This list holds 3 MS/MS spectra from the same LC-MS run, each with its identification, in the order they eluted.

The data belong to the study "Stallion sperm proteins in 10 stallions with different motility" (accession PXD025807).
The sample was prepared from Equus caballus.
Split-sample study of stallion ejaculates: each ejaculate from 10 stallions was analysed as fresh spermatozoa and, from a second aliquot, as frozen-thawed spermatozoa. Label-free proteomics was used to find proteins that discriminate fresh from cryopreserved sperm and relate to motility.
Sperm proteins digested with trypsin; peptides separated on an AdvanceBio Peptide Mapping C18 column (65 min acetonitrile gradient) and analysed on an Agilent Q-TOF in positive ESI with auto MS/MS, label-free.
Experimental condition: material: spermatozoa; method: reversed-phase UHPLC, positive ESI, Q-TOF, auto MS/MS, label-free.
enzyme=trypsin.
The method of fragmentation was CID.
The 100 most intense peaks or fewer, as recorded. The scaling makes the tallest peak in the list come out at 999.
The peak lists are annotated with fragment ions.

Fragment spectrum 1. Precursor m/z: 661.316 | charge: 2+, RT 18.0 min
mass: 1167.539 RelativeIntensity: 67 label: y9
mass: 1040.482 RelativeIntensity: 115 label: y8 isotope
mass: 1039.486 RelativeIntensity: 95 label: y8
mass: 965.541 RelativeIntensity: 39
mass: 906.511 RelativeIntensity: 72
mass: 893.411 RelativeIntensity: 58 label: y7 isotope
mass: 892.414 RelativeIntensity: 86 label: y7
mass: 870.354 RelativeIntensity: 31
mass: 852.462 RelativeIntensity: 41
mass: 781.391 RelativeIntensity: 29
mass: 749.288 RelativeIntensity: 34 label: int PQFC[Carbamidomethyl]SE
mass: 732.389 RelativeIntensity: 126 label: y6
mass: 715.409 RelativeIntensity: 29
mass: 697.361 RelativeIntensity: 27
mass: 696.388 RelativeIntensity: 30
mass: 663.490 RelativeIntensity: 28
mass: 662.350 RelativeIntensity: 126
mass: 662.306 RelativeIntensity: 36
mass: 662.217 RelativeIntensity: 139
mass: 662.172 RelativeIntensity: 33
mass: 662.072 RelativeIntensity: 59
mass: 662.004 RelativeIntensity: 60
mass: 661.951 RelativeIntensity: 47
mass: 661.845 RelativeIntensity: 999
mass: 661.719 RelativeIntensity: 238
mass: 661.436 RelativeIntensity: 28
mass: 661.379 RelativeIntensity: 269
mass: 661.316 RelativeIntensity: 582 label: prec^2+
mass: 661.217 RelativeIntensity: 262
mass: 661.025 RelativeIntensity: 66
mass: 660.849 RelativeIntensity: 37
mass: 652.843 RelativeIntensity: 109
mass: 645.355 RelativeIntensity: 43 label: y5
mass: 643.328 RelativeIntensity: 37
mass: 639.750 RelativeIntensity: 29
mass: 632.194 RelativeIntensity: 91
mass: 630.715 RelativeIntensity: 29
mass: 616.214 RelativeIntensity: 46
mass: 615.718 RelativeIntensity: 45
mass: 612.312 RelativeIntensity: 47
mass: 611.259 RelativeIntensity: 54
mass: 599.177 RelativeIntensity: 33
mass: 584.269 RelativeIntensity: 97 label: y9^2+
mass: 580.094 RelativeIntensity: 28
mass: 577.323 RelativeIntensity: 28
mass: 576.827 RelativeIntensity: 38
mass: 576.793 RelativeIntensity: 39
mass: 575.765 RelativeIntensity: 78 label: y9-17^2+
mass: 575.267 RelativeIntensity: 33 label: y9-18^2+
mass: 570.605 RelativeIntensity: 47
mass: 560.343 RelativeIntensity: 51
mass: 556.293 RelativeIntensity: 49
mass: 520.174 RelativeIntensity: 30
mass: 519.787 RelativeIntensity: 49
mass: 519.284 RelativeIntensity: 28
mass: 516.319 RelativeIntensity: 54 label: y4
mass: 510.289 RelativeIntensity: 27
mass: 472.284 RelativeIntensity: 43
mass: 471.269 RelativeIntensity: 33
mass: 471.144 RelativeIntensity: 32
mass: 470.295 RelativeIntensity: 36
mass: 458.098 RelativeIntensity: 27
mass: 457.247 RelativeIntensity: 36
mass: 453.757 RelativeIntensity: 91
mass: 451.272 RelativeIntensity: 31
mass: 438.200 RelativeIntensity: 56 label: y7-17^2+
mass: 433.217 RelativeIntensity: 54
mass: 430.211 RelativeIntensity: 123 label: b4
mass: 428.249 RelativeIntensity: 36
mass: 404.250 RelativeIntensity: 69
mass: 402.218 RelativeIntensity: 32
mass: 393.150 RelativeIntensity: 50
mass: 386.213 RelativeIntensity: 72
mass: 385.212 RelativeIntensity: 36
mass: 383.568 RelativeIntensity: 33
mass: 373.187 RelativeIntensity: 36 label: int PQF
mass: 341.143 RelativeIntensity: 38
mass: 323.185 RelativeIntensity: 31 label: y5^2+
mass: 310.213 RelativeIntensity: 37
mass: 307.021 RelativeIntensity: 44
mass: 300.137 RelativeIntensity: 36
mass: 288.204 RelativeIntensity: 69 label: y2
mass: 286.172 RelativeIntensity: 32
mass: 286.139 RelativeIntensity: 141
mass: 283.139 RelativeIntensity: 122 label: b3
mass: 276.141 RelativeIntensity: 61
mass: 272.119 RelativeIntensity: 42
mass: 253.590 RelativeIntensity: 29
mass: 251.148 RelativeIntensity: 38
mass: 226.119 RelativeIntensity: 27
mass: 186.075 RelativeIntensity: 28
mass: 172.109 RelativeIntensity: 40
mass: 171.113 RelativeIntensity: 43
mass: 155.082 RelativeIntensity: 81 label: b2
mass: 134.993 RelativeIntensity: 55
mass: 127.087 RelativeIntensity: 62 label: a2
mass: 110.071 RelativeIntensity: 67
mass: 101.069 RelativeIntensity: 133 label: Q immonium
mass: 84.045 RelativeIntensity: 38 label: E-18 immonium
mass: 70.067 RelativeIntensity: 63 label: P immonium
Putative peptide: GPQFC[Carbamidomethyl]SEVELR (confidence 0.99)
Calculated mass: 1320.6132 Da
Backbone bonds with an ion: 7 of 10
Source protein: Angiotensin-converting enzyme (ACE, F6ZSR4)
Protein positions: 1314-1324
Species: Equus caballus

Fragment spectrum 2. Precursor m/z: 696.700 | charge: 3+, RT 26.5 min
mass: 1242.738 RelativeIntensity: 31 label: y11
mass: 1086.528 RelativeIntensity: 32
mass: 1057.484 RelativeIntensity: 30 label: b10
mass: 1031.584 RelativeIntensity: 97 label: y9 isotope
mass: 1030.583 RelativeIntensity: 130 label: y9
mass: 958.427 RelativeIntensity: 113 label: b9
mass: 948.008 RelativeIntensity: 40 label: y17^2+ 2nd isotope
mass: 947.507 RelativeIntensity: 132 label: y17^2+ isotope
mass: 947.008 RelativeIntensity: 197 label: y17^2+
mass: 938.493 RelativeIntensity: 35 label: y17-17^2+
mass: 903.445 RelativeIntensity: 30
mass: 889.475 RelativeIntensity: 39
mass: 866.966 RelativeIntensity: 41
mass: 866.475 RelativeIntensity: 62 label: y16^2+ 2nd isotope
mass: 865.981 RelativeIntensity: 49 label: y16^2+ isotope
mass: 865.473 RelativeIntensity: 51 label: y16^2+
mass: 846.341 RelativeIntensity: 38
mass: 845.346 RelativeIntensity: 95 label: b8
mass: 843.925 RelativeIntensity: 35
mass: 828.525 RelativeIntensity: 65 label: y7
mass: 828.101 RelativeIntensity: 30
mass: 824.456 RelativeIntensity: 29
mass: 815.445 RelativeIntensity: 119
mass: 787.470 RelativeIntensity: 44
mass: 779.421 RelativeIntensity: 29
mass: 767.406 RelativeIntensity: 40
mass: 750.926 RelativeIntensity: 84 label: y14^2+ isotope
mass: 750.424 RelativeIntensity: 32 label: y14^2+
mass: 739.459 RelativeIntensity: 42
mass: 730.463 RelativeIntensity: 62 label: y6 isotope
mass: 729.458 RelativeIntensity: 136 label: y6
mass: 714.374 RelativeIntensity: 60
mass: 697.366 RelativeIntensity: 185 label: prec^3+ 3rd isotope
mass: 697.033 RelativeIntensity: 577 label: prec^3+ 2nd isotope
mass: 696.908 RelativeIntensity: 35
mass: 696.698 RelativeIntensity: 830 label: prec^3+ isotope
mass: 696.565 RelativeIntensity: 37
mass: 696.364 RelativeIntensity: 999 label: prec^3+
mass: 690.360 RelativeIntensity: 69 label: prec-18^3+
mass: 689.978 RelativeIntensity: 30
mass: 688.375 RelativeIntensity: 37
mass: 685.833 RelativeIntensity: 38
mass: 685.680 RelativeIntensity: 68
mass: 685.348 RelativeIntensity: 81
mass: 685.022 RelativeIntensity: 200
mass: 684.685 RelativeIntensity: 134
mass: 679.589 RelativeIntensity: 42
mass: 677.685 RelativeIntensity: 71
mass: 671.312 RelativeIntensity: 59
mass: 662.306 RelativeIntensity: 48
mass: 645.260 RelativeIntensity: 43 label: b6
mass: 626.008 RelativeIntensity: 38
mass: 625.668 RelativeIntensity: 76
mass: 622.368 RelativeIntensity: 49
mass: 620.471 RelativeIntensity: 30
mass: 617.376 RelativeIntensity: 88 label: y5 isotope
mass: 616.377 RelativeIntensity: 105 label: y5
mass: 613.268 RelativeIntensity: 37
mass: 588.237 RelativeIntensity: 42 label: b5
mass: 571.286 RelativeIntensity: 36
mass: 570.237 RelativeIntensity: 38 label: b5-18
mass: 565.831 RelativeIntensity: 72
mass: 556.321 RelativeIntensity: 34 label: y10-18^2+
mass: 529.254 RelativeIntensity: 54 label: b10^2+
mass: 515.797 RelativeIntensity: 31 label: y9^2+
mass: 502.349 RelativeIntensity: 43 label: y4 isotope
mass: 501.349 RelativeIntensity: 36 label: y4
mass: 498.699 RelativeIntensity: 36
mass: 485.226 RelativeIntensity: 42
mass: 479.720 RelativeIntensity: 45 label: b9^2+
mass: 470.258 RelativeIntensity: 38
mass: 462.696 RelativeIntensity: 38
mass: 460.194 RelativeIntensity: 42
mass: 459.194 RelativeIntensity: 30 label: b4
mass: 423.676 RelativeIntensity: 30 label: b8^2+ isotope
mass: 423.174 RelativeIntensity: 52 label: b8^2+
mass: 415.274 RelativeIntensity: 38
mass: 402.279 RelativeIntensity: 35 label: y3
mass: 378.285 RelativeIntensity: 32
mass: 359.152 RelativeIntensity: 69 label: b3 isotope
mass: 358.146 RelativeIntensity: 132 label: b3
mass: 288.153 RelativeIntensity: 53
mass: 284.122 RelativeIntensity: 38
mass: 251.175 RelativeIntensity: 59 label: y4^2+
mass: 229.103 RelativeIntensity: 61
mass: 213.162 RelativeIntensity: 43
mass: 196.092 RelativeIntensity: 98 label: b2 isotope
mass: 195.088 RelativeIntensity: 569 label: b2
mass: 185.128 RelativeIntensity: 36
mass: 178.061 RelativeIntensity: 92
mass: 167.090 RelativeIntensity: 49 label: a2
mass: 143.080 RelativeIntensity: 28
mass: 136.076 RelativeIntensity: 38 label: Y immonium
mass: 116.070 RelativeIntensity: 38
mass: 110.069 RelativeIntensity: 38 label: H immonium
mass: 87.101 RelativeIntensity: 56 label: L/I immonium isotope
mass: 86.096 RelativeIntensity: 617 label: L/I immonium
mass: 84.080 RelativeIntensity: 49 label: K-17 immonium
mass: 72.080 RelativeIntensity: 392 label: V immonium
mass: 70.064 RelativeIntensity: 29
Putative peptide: GHYTEGAELVDSVLDVVRK with an M+1 precursor (confidence 0.90)
Calculated mass: 2086.0695 Da
Backbone bonds with an ion: 13 of 18

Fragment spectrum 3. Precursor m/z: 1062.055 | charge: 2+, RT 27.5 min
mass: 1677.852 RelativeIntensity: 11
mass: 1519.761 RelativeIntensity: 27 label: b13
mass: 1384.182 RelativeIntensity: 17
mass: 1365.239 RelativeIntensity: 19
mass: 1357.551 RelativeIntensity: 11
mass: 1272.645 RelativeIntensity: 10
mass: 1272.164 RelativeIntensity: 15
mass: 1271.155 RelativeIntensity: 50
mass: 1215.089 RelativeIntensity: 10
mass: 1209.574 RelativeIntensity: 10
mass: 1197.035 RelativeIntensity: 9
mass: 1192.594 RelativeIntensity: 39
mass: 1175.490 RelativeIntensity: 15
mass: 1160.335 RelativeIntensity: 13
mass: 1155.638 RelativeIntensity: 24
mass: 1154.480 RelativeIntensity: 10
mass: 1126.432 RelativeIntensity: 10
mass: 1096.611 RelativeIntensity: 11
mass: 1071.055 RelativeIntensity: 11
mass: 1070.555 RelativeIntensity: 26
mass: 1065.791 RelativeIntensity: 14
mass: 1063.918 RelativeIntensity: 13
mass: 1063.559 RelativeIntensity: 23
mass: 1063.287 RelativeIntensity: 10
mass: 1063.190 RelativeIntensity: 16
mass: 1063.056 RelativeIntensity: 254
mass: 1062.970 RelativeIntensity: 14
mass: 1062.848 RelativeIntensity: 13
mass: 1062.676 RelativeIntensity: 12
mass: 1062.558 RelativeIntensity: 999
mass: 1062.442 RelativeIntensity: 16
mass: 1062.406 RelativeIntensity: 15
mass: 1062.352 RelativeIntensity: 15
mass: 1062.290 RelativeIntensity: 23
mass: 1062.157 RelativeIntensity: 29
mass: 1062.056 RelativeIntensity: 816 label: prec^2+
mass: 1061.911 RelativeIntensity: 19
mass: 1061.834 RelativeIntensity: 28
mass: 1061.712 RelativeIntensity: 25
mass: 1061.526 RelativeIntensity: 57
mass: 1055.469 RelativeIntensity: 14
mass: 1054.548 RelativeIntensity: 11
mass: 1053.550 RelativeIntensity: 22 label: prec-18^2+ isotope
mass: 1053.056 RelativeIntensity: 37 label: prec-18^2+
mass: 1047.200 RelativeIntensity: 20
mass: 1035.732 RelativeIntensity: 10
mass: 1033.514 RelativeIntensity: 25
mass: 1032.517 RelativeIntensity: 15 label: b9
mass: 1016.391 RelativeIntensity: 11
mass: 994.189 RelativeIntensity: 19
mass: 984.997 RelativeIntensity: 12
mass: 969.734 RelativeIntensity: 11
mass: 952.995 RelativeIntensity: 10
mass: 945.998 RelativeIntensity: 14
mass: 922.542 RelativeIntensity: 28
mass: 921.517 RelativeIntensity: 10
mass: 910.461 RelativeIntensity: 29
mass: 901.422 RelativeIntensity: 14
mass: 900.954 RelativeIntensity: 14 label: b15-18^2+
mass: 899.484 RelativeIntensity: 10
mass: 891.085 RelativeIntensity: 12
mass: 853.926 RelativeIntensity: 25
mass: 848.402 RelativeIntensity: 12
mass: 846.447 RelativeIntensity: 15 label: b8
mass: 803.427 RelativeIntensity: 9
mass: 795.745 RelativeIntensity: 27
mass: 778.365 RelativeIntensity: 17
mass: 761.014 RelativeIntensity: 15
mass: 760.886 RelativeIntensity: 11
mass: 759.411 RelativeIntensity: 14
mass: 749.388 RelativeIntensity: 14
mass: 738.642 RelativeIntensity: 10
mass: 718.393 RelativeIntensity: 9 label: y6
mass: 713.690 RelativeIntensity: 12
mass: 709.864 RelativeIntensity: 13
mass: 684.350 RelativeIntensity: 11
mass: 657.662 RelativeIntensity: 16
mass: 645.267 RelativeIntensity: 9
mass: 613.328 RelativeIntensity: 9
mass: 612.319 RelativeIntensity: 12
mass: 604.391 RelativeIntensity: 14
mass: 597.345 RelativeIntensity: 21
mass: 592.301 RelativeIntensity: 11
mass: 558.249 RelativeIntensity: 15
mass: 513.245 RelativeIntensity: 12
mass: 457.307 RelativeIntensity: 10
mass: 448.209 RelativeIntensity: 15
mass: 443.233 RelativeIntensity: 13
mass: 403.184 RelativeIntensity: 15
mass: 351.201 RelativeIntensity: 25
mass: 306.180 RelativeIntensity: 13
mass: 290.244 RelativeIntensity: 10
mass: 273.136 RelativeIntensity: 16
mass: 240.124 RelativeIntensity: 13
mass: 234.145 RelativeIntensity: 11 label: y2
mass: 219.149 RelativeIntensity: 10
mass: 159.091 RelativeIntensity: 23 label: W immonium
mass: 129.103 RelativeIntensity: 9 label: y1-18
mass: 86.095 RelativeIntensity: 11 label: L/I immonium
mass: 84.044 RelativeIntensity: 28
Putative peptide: RPGVYTATWPYLNWIASK (confidence 0.90)
Calculated mass: 2122.1000 Da
Backbone bonds with an ion: 5 of 17
Source protein: Acrosin (ACR, F6ZRT9)
Protein positions: 272-289
Species: Equus caballus